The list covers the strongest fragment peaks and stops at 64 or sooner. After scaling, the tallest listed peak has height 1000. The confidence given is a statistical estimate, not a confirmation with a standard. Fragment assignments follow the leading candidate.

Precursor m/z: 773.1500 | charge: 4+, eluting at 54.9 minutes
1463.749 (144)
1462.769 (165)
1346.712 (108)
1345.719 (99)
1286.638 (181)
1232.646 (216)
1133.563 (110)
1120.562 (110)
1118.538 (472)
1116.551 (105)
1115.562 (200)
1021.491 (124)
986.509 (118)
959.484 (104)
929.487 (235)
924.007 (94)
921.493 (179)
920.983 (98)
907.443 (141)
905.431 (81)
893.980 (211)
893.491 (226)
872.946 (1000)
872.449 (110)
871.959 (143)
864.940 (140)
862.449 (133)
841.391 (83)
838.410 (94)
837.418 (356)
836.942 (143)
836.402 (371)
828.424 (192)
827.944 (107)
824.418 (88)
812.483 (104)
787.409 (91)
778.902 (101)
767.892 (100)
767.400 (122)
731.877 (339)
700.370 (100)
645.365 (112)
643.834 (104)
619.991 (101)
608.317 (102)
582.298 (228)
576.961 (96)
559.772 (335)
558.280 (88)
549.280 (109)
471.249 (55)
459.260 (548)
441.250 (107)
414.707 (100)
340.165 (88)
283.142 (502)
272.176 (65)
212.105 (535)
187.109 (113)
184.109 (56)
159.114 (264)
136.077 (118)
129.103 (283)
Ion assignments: imm. Y = 136.077; y2-18 = 187.109; int PNA = 283.142; b8-18^2+ = 414.707; b9-18^2+ = 471.249; b11-18^2+ = 558.280; y16^3+ = 582.298; y17^3+ = 619.991; y6 = 645.365; y13^2+ = 731.877; y14^2+ = 767.400; b15^2+ = 778.902; y15^2+ = 824.418; y16^2+ = 872.946; y17-17^2+ = 920.983; y17^2+ = 929.487; b9 = 959.484; b20^2+ = 1021.491; b11-18 = 1115.562; b11-17 = 1116.551; b11 = 1133.563; b12 = 1232.646; b13 = 1345.719; b13 isotope = 1346.712; y13 = 1462.769
Peptide: KQPAGNYSLSSVLPNAPDMAQFKQGVRSV, strong
Modified residues: none
Chemical formula: C135H217N39O42S
Cleavages seen: 9 of 28
Species: Homo sapiens
Measured neutral mass: 3088.571 Da
Residues whose order the peaks leave open: K1-L9, P17-A20, Q21-K23, Q24-V29

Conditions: In terms of species, the sample is from Homo sapiens. Acquired with HCD fragmentation.